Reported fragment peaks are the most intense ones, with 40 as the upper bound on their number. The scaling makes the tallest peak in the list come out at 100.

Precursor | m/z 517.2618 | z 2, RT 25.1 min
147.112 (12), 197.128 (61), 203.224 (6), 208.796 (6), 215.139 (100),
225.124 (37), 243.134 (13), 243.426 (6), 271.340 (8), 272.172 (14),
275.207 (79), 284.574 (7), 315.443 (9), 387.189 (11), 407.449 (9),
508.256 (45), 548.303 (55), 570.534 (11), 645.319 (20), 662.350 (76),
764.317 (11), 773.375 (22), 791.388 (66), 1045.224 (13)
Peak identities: 147.112 y1; 275.207 y2; 548.303 y5; 662.350 y6; 791.388 y7; 243.134 b2; 645.319 y6-NH3; 773.375 y7-H2O; 387.189 y7-H2O++; 225.124 b2-H2O; 215.139 a2; 508.256 prec-H2O++
Peptide: ELENGTDKK, 0.99
Chemical formula: C42H72N12O18 | Matched intensity: 77% | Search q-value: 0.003

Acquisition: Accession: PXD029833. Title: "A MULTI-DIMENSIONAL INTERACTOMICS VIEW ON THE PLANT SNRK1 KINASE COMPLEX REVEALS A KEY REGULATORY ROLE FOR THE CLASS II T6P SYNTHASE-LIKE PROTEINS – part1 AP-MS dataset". This sample is of Arabidopsis thaliana origin. Protease for the digest: trypsin.